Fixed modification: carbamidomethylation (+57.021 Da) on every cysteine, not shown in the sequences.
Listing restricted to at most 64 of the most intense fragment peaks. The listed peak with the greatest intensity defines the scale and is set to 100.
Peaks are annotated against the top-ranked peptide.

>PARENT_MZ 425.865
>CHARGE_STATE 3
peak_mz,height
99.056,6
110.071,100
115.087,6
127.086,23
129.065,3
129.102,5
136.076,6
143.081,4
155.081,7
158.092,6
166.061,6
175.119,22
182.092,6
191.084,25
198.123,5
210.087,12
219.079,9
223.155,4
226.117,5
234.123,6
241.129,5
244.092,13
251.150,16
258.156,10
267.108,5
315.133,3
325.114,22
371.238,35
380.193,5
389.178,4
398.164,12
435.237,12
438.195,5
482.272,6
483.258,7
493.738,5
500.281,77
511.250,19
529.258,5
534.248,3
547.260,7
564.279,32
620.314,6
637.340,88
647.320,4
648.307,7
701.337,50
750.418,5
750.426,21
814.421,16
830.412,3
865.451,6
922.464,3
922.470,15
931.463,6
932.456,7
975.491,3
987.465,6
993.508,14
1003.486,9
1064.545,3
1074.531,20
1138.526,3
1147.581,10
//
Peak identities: 110.071 H immonium | 155.081 b2-CH4SO | 158.092 y1-NH3 | 175.119 y1 | 191.084 a2 | 219.079 b2 | 226.117 b3-CH4SO | 244.092 internal AGD | 258.156 y2-CH4SO | 371.238 y3-CH4SO | 380.193 internal LHE | 398.164 b5-CH4SO | 435.237 y3 | 493.738 y8 2+ | 500.281 y4-CH4SO | 511.250 b6-CH4SO | 529.258 y9 2+ | 564.279 y4 | 637.340 y5-CH4SO | 648.307 b7-CH4SO | 701.337 y5 | 750.426 y6-CH4SO | 814.421 y6 | 865.451 y7-CH4SO | 922.470 y8-CH4SO | 993.508 y9-CH4SO | 1064.545 y10-CH4SO
Proposed sequence: M[+15.9949]AAGDLHELM[+15.9949]R
How sure: 0.99
Lower-ranked matches: none found
Mods: oxidation on M1 and oxidation on M10; Elemental formula: C51H86N16O18S2; Share of listed intensity explained: 70%; Backbone bonds with an ion: 7 of 10; From protein: Dissimilatory adenylylsulfate reductase alpha subunit (CDV28_102125, A0A521G4Q1); Position in protein: 587-597

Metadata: The sample material stems from Candidatus Electronema. Sample conditions: material: freshwater sediment enrichment lysate. The proteins were cleaved with trypsin. Mass spectrometer: Q Exactive. Processing: isotope clusters collapsed and converted to charge 1; other peaks left as measured.